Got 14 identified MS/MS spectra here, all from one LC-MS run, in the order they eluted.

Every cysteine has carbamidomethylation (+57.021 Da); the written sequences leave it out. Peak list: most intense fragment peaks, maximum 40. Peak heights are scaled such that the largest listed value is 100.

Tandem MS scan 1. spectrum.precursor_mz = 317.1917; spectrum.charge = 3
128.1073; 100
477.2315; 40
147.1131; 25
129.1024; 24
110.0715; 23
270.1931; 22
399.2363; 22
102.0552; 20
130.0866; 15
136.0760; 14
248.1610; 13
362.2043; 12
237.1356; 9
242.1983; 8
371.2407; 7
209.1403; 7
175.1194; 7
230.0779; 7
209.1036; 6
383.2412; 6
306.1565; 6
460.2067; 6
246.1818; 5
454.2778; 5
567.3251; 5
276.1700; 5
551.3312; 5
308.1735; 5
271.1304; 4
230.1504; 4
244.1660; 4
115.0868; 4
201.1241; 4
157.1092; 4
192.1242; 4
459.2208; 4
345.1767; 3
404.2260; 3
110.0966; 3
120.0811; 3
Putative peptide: RLEPAHVK
Est. probability: 99%
Mods: none
Error: +2.9 ppm
Share of listed intensity explained: 45%
Measured neutral mass: 948.553 Da
Order taken from the database: R1-L2
Assignments:
147.1131,y1+ +K
246.1818,y2+ +V
383.2412,y3+ +H
192.1242,y3++
454.2778,y4+ +A
551.3312,y5+ +P
276.1700,y5++
270.1931,b2+ +RL
399.2363,b3+ +E
567.3251,b5+ +PA
129.1024,y1-H2O+
130.0866,y1-NH3+
242.1983,a2+
371.2407,a3+
306.1565,internal-PAH
308.1735,internal-AHV
102.0552,Imm-E
110.0715,Imm-H

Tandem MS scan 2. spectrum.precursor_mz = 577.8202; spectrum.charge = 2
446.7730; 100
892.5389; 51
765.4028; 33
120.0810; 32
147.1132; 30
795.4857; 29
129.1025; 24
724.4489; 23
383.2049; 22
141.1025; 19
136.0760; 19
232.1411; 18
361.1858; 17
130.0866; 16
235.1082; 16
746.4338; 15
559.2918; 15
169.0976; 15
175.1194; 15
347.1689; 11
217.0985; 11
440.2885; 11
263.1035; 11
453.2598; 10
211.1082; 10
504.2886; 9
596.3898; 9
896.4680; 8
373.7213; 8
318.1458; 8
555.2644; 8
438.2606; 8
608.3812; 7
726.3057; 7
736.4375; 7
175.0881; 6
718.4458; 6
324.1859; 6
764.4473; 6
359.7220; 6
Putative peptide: FDPAQRPPVK
Est. probability: 99%
Mods: none
Error: +1.3 ppm
Share of listed intensity explained: 60%
Organism: Bombyx mori
Measured neutral mass: 1153.626 Da
Order taken from the database: P7-V9
Assignments:
147.1132,y1+ +K
440.2885,y4+ +PPV
596.3898,y5+ +R
724.4489,y6+ +Q
795.4857,y7+ +A
892.5389,y8+ +P
446.7730,y8++
504.2886,y9++ +D
263.1035,b2+ +FD
129.1025,y1-H2O+
130.0866,y1-NH3+
438.2606,y8-NH3++
235.1082,a2+
141.1025,internal-PA-CO
169.0976,internal-PA
453.2598,internal-PAQR
120.0810,Imm-F

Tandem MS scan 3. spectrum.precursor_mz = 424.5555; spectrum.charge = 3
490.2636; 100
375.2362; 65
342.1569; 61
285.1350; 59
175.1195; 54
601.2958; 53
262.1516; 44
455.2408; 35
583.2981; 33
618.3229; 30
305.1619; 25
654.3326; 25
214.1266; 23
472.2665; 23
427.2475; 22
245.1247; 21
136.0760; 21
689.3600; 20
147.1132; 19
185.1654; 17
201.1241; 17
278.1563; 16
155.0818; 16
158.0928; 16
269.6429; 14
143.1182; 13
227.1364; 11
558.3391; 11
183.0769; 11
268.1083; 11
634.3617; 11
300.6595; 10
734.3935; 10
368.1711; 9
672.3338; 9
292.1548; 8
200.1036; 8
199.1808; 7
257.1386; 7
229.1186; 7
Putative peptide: FHGIQAQDLSR
Est. probability: 99%
Mods: none
Error: +2.2 ppm
Share of listed intensity explained: 72%
Organism: Bombyx mori
Measured neutral mass: 1270.645 Da
Order taken from the database: F1-H2
Assignments:
175.1195,y1+ +R
262.1516,y2+ +S
375.2362,y3+ +L
490.2636,y4+ +D
618.3229,y5+ +Q
689.3600,y6+ +A
285.1350,b2+ +FH
342.1569,b3+ +G
455.2408,b4+ +I
583.2981,b5+ +Q
292.1548,b5++
654.3326,b6+ +A
158.0928,y1-NH3+
245.1247,y2-NH3+
601.2958,y5-NH3+
300.6595,y5-H2O++
672.3338,y6-NH3+
257.1386,a2+
427.2475,a4+
200.1036,internal-QA
201.1241,internal-LS
229.1186,internal-DL

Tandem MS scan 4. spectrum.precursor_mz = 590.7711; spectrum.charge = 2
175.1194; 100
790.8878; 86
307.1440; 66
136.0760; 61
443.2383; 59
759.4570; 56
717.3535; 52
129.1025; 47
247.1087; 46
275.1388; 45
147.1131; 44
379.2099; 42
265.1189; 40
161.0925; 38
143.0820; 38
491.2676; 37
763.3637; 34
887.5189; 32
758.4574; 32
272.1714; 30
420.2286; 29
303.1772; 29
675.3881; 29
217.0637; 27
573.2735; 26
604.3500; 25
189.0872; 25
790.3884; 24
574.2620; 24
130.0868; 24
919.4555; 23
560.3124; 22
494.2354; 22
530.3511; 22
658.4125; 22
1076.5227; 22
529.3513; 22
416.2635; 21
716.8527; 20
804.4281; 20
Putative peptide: M[Oxidation]NDEALALCK
Est. probability: 99%
Mods: oxidation on M1
Error: +1.1 ppm
Share of listed intensity explained: 23%
Organism: Bombyx mori
Measured neutral mass: 1179.528 Da
Order taken from the database: M1-N2
Assignments:
147.1131,y1+ +K
307.1440,y2+ +C
420.2286,y3+ +L
491.2676,y4+ +A
604.3500,y5+ +L
675.3881,y6+ +A
804.4281,y7+ +E
919.4555,y8+ +D
129.1025,y1-H2O+
130.0868,y1-NH3+

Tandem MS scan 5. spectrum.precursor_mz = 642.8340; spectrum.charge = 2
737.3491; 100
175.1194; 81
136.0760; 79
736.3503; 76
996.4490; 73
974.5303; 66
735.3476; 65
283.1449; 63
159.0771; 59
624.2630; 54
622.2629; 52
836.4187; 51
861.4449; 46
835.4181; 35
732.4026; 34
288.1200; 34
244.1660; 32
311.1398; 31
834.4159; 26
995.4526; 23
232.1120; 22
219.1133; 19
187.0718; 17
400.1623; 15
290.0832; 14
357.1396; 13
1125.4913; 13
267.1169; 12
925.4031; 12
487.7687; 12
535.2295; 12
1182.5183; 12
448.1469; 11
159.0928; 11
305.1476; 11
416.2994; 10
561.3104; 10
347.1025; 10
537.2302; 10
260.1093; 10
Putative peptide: YFLESNDKIR
Est. probability: 99%
Mods: none
Error: +1.9 ppm
Share of listed intensity explained: 32%
Measured neutral mass: 1283.653 Da
Order taken from the database: Y1-F2, S5-D7, K8-I9
Assignments:
175.1194,y1+ +R
416.2994,y3+ +KI
732.4026,y6+ +SND
861.4449,y7+ +E
974.5303,y8+ +L
487.7687,y8++
311.1398,b2+ +YF
283.1449,a2+
136.0760,Imm-Y

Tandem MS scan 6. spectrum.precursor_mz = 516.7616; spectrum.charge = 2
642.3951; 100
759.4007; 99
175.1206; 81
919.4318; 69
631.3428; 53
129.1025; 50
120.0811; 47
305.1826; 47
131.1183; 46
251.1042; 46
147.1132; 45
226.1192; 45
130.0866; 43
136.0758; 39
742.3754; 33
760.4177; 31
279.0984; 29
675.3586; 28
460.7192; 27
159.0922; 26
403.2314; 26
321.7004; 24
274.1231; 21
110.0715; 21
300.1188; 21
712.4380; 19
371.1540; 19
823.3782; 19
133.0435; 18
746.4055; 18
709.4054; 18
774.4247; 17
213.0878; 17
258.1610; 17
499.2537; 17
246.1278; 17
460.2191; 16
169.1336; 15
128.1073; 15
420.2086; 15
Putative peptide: ICQDILDR
Est. probability: 99%
Mods: only the fixed ones
Error: +1.6 ppm
Share of listed intensity explained: 32%
Measured neutral mass: 1031.509 Da
Order taken from the database: D4-I5, L6-D7
Assignments:
175.1206,y1+ +R
403.2314,y3+ +LD
631.3428,y5+ +DI
759.4007,y6+ +Q
919.4318,y7+ +C
460.2191,y7++
274.1231,b2+ +IC
742.3754,y6-NH3+
246.1278,a2+
133.0435,Imm-C(cam)

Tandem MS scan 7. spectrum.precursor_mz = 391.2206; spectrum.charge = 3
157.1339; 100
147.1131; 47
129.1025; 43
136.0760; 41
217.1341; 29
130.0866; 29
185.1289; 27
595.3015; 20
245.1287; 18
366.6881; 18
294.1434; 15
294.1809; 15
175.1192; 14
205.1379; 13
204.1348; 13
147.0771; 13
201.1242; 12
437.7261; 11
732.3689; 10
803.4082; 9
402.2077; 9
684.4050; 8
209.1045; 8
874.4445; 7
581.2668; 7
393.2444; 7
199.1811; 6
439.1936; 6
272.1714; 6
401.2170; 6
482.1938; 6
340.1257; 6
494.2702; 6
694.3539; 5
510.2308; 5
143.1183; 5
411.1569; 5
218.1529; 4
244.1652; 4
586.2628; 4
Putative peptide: AILAAHSDVFK
Est. probability: 99%
Mods: none
Error: +0.2 ppm
Share of listed intensity explained: 57%
Organism: Bombyx mori
Measured neutral mass: 1170.640 Da
Order taken from the database: A1-I2, H6-V9
Assignments:
147.1131,y1+ +K
294.1809,y2+ +F
732.3689,y6+
366.6881,y6++
803.4082,y7+ +A
402.2077,y7++
874.4445,y8+ +A
437.7261,y8++
494.2702,y9++ +L
185.1289,b2+ +AI
129.1025,y1-H2O+
130.0866,y1-NH3+
157.1339,a2+
209.1045,internal-AH
340.1257,internal-HSD
439.1936,internal-HSDV

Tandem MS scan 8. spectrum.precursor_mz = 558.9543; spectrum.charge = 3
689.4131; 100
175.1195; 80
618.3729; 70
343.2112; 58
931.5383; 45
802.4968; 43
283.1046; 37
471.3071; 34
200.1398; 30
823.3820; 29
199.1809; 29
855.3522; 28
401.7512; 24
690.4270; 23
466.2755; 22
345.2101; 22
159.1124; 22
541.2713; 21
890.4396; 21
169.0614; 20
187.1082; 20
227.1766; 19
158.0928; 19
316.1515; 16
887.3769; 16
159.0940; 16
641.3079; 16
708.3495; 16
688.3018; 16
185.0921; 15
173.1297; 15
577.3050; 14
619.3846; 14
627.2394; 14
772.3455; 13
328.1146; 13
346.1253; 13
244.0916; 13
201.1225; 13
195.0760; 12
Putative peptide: QGNEESVEIAFKPAR
Est. probability: 99%
Mods: none
Error: +2.2 ppm
Share of listed intensity explained: 67%
Organism: Bombyx mori
Measured neutral mass: 1673.841 Da
Order taken from the database: Q1-V7, P13-A14
Assignments:
175.1195,y1+ +R
343.2112,y3+ +PA
471.3071,y4+ +K
618.3729,y5+ +F
689.4131,y6+ +A
345.2101,y6++
802.4968,y7+ +I
401.7512,y7++
931.5383,y8+ +E
466.2755,y8++
169.0614,b2-NH3+
283.1046,b3-NH3+
627.2394,b6-H2O+
855.3522,b8-H2O+
158.0928,a2+
159.1124,internal-SV-CO
187.1082,internal-SV
244.0916,internal-NE
316.1515,internal-ESV
328.1146,internal-EES-H2O
346.1253,internal-EES

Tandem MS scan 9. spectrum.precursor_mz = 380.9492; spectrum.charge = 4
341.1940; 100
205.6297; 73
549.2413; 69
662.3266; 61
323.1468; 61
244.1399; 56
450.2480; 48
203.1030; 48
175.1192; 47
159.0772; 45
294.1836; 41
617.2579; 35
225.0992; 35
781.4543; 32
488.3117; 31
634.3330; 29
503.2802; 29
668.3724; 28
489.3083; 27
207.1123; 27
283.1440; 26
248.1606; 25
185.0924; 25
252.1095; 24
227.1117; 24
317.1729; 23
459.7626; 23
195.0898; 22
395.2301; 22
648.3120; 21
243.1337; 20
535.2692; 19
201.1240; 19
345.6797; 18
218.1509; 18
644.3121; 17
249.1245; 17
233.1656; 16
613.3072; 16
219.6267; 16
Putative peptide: TEDAVSHLLEHAAK
Est. probability: 90%
Mods: none
Error: +3.0 ppm
Share of listed intensity explained: 15%
Organism: Bombyx mori
Measured neutral mass: 1519.768 Da
Order taken from the database: T1-V5, L9-A12, A13-K14
Assignments:
218.1509,y2+ +AK
668.3724,y6+
781.4543,y7+ +L
459.7626,y8++ +H
503.2802,y9++ +S
201.1240,y2-NH3+
203.1030,a2+

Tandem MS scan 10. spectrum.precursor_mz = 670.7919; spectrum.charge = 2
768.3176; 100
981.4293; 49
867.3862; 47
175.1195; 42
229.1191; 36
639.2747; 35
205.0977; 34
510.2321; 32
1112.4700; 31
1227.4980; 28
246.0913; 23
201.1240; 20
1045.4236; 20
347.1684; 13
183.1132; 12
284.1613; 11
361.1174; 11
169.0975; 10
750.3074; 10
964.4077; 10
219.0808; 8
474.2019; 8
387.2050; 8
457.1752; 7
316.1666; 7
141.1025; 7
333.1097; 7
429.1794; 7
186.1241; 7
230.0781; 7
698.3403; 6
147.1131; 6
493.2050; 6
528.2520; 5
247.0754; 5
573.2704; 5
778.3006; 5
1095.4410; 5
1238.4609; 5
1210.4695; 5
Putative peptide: LDMNVEEYGDR
Est. probability: 99%
Mods: none
Error: -1.6 ppm
Share of listed intensity explained: 77%
Measured neutral mass: 1339.569 Da
Order taken from the database: G9-D10
Assignments:
175.1195,y1+ +R
347.1684,y3+ +GD
510.2321,y4+ +Y
639.2747,y5+ +E
768.3176,y6+ +E
867.3862,y7+ +V
981.4293,y8+ +N
1112.4700,y9+ +M
1227.4980,y10+ +D
229.1191,b2+ +LD
474.2019,b4+ +MN
573.2704,b5+ +V
493.2050,y4-NH3+
750.3074,y6-H2O+
964.4077,y8-NH3+
1095.4410,y9-NH3+
1210.4695,y10-NH3+
457.1752,b4-NH3+
201.1240,a2+
219.0808,internal-DM-CO
246.0913,internal-MN
247.0754,internal-DM
361.1174,internal-DMN

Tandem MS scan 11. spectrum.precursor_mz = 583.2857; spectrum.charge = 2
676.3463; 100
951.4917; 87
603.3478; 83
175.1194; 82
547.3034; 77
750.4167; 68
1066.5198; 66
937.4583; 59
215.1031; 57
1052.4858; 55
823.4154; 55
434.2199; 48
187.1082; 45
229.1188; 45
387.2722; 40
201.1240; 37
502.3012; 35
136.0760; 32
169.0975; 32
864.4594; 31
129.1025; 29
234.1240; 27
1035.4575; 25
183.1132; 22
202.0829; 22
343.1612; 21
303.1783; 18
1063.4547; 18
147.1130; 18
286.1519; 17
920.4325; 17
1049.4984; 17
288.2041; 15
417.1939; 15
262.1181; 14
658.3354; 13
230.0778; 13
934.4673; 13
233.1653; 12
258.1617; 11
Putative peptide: LDNFEIMQR
Est. probability: 99%
Mods: none
Error: -2.5 ppm
Share of listed intensity explained: 51%
Measured neutral mass: 1164.557 Da
Order taken from the database: none
Assignments:
175.1194,y1+ +R
303.1783,y2+ +Q
434.2199,y3+ +M
547.3034,y4+ +I
676.3463,y5+ +E
823.4154,y6+ +F
937.4583,y7+ +N
1052.4858,y8+ +D
229.1188,b2+ +LD
343.1612,b3+ +N
286.1519,y2-NH3+
417.1939,y3-NH3+
658.3354,y5-H2O+
920.4325,y7-NH3+
1035.4575,y8-NH3+
201.1240,a2+
202.0829,internal-DN-CO
230.0778,internal-DN
234.1240,internal-NF-CO
262.1181,internal-NF

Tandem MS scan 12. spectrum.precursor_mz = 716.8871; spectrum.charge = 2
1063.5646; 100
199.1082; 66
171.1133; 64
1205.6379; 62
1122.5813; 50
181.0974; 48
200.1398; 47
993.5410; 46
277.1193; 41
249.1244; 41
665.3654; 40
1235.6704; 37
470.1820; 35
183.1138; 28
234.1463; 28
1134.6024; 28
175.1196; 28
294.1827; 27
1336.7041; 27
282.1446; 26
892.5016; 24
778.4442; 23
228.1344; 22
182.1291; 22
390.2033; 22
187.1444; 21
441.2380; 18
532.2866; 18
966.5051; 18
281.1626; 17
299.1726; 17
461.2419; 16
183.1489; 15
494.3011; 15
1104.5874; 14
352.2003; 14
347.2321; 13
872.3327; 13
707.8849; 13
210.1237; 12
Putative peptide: QVAAPCEYLLLR
Est. probability: 90%
Mods: only the fixed ones
Error: +3.6 ppm
Share of listed intensity explained: 35%
Organism: Bombyx mori
Measured neutral mass: 1431.760 Da
Order taken from the database: Q1-V2, C6-L11
Assignments:
175.1196,y1+ +R
966.5051,y7+
1063.5646,y8+ +P
532.2866,y8++
1134.6024,y9+ +A
1205.6379,y10+ +A
228.1344,b2+ +QV
299.1726,b3+ +A
210.1237,b2-H2O+
281.1626,b3-H2O+
282.1446,b3-NH3+
352.2003,b4-H2O+
200.1398,a2+
707.8849,p-H2O++

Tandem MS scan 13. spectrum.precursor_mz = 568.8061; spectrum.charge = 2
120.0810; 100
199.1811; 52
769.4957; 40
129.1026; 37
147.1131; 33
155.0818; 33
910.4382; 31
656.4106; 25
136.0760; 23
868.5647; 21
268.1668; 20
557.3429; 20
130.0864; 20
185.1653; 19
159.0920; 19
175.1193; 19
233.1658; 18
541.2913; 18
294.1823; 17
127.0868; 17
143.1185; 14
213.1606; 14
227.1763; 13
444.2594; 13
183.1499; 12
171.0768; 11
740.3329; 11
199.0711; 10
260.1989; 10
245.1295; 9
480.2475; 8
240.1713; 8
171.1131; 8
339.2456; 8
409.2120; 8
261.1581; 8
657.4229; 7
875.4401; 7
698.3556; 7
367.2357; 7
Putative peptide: LIGIEMADFK
Est. probability: 99%
Mods: none
Error: +2.6 ppm
Share of listed intensity explained: 43%
Organism: Bombyx mori
Measured neutral mass: 1135.598 Da
Order taken from the database: G3-I4, E5-M6
Assignments:
147.1131,y1+ +K
294.1823,y2+ +F
409.2120,y3+ +D
480.2475,y4+ +A
740.3329,y6+ +EM
910.4382,y8+ +GI
227.1763,b2+ +LI
129.1026,y1-H2O+
130.0864,y1-NH3+
199.1811,a2+
120.0810,Imm-F
Probable co-eluting peptide: GPIVLVLAPTR, charge 2, m/z 568.36; its peaks: b2+ 155.0818, y1+ 175.1193, b3+ 268.1668, b4+ 367.2357, y4+ 444.2594, y5+ 557.3429, y6+ 656.4106, y7+ 769.4957, y8+ 868.5647

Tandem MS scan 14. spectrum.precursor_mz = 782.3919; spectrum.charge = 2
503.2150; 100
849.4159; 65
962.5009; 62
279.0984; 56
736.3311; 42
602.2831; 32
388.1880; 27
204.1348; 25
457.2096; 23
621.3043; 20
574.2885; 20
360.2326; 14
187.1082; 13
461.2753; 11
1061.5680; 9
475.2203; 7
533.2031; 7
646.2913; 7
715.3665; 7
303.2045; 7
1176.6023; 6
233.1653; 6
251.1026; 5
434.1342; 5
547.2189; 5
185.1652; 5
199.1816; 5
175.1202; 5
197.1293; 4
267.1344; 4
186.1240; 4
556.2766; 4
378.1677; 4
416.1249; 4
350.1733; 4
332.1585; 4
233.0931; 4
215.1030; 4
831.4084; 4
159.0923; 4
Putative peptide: [Gln->pyro-Glu]-QLYDVIIDCTGVGK
Est. probability: 99%
Mods: cyclisation to pyroglutamate on the N-terminus
Error: +2.7 ppm
Share of listed intensity explained: 84%
Organism: Bombyx mori
Measured neutral mass: 1562.769 Da
Order taken from the database: Q1-Y3, T10-G11, G13-K14
Assignments:
204.1348,y2+ +GK
303.2045,y3+ +V
461.2753,y5+ +TG
621.3043,y6+ +C
736.3311,y7+ +D
849.4159,y8+ +I
962.5009,y9+ +I
1061.5680,y10+ +V
1176.6023,y11+ +D
388.1880,b3+ +[Gln->pyro-Glu]-QLY
503.2150,b4+ +D
602.2831,b5+ +V
715.3665,b6+ +I
186.1240,y2-H2O+
187.1082,y2-NH3+
831.4084,y8-H2O+
197.1293,a2+
475.2203,a4+
574.2885,a5+
215.1030,internal-DV
251.1026,internal-YD-CO
279.0984,internal-YD
378.1677,internal-YDV
434.1342,internal-DCTG

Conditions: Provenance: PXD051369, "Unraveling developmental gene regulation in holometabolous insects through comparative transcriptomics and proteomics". Source organism: Bombyx mori. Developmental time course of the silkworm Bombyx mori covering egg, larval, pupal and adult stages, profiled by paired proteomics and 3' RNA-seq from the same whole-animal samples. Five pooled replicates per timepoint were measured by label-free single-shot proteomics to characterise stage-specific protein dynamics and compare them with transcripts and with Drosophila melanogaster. Conditions of this sample: material: whole animal; time: pupa, day 3 post-pupation; stage: pupa. Enzyme: trypsin. Acquisition: HCD on Orbitrap Exploris 480.